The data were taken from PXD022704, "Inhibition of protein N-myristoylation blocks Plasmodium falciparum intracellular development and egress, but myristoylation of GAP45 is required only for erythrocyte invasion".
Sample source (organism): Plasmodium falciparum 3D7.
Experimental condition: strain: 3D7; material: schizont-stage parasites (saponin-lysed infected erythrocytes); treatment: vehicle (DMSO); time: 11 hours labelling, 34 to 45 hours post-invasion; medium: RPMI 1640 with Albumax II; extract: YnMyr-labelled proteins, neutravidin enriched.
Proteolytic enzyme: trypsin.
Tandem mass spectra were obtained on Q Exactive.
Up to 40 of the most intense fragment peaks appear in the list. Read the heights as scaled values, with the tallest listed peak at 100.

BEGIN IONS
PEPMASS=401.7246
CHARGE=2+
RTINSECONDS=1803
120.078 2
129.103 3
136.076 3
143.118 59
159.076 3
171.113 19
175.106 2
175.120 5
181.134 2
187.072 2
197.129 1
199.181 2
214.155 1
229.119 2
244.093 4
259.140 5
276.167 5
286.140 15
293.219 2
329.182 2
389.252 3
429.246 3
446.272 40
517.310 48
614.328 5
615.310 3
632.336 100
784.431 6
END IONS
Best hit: GLDAGLTR
Conf.: 99%
Modified residues: none
Formula: C33H59N11O12
Bonds covered: 6 of 7
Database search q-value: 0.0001
Protein's organism: Plasmodium falciparum
Precursor neutral mass: 801.435 Da
Interpreted peaks:
* 632.336 = y6+
* 143.118 = a2+
* 517.310 = y5+
* 446.272 = y4+
* 171.113 = b2+
* 286.140 = b3+
* 259.140 = y2-NH3+
* 276.167 = y2+
* 175.120 = y1+
* 614.328 = y6-H2O+
* 244.093 = internal DAG
* 615.310 = y6-NH3+
* 159.076 = internal DA-CO
* 389.252 = y3+
* 429.246 = y4-NH3+
* 187.072 = internal DA
* 229.119 = internal LD